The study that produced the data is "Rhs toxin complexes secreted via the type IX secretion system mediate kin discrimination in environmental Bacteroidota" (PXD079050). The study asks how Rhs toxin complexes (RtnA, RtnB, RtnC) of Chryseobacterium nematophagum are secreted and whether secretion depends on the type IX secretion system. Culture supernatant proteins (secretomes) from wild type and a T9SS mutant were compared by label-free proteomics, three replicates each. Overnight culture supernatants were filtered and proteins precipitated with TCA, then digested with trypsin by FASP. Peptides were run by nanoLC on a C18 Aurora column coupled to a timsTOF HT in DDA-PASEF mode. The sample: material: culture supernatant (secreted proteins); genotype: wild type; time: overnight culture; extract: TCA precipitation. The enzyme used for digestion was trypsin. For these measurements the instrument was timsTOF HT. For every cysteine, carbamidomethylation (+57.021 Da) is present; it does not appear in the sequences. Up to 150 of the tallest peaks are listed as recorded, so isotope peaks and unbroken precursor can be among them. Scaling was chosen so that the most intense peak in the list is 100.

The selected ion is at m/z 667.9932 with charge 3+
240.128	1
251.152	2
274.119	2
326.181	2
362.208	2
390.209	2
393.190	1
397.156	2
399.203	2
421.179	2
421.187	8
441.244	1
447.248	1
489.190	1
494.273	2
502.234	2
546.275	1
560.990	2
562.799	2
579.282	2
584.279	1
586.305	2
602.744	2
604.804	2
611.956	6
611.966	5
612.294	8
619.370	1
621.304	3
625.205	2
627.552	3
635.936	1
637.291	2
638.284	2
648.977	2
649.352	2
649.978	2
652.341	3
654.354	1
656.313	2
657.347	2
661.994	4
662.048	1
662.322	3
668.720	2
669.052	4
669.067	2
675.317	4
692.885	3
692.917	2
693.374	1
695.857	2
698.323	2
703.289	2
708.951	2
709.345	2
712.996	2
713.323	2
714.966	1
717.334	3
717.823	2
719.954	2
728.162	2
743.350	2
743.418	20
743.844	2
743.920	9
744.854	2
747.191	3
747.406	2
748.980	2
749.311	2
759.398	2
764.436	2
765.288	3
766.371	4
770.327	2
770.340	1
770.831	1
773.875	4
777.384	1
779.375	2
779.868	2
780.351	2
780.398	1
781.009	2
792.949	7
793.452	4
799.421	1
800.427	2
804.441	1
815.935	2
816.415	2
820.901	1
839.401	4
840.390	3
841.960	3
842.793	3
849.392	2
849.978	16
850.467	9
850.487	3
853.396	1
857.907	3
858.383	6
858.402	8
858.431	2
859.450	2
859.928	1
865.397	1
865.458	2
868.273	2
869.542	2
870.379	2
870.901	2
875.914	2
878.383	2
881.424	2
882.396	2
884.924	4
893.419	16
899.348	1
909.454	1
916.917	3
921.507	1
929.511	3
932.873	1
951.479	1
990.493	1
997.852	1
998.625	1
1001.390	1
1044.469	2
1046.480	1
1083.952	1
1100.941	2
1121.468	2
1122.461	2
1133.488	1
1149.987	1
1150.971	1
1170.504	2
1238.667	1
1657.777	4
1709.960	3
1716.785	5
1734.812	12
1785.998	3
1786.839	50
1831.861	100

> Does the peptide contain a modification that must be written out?
None.

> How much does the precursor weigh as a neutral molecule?
Neutral mass = 3 × (m/z − 1.00728) = 2000.958 Da.

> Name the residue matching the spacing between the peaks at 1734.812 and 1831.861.
That is a gap of 97.049, so it matches proline (P) (residue mass 97.053).

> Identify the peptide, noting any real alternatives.
GLPGMIFEIYDDKDNFK (0.99)

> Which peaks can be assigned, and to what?
- 1831.861: y15
- 1734.812: y14
- 1716.785: y14-H2O
- 773.875: y12^2
- 766.371: y6
- 675.317: int PGMIFE
- 661.994: precursor-H2O^3
- 839.401: y13^2
- 717.334: y11^2
- 1044.469: y8
- 326.181: y5^2
- 579.282: y9^2
- 546.275: int PGMIF

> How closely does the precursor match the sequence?
The calculated m/z comes out at 667.9924, for an error of +1.2 ppm.

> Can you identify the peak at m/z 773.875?
The identity of the m/z 773.875 peak is y12^2: the last 12 residues (IFEIYDDKDNFK), charge 2+.

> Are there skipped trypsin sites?
The chain stayed uncut after K13, which makes 1.

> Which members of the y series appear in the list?
y5, y6, y8, y9, y11, y12, y13, y14 and y15.